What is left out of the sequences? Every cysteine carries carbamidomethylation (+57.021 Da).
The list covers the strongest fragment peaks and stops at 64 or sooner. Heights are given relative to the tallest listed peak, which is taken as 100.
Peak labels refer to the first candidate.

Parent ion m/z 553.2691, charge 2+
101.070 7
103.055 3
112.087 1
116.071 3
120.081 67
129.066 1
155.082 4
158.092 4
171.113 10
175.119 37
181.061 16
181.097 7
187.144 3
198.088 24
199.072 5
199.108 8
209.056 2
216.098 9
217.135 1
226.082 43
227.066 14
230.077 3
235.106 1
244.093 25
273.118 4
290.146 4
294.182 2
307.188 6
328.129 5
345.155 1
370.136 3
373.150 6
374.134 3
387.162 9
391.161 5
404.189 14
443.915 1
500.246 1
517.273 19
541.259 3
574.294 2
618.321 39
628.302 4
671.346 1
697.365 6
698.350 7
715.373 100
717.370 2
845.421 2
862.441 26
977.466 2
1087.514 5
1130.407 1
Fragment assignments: 175.119: y1 +R | 290.146: y2 +D | 404.189: y3 +N | 517.273: y4 +I | 618.321: y5 +T | 715.373: y6 +P | 862.441: y7 +F | 977.466: y8 +D | 244.093: b2 +QD | 391.161: b3 +F | 158.092: y1-NH3 | 273.118: y2-NH3 | 387.162: y3-NH3 | 500.246: y4-NH3 | 697.365: y6-H2O | 698.350: y6-NH3 | 845.421: y7-NH3 | 226.082: b2-H2O | 227.066: b2-NH3 | 373.150: b3-H2O | 374.134: b3-NH3 | 101.070: a1 | 216.098: a2 | 171.113: int(PT-CO) | 181.097: int(PT-H2O) | 199.108: int(PT) | 230.077: int(ND) | 541.259: int(PTIND) | 112.087: Imm-R-NH3 | 120.081: Imm-F
Leading candidate: QDFPTINDR - high
Modified residues: none
Cleavages seen: 8 of 8
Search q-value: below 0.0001
From protein: Chemotaxis protein CheY (cheY, A0A0B7GSC5)
Position in protein: 5-13

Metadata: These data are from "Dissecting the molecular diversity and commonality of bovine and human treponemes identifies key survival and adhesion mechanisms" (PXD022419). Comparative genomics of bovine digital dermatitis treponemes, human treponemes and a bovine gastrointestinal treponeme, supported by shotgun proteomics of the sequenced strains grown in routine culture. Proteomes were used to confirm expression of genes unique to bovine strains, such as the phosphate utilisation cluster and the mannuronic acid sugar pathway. The sample: material: cell pellet. The proteins had been digested by trypsin. The instrument was Q Exactive.